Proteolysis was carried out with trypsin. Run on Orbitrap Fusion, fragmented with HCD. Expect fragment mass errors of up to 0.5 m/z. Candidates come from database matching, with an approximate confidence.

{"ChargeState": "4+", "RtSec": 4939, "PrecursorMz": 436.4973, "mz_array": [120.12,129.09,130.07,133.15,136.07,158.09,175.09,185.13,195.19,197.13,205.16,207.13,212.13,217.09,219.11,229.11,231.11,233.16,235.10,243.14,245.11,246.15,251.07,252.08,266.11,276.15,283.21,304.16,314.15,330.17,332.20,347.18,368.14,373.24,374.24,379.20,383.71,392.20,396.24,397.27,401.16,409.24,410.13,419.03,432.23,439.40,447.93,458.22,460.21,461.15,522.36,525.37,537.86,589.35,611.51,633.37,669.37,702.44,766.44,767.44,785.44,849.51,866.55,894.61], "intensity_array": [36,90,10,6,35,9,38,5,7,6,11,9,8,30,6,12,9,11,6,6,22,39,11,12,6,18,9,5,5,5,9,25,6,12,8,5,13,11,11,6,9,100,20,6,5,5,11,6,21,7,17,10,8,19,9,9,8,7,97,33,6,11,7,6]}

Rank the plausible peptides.
KM[Oxidation]ALELFKPFIYAR
Match confidence: 0.99
Alternative assignments: n/a

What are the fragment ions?
120.12: F immonium, 136.07: Y immonium, 158.09: y1-NH3+, 175.09: y1+, 205.16: y3++, 229.11: y2-NH3+, 231.11: b4++, 246.15: y2+, 276.15: b2+, 330.17: b3-NH3+, 347.18: b3+, 383.71: y6++, 392.20: y3-NH3+, 409.24: y3+, 410.13: y3+ M+1, 447.93: y7++, 460.21: b4+, 461.15: b4+ M+1, 522.36: y4+, 537.86: b9++, 589.35: b5+, 611.51: b10++, 633.37: y10-H2O++, 669.37: y5+, 702.44: b6+, 766.44: y6+, 767.44: y6+ M+1, 849.51: b7+, 894.61: y7+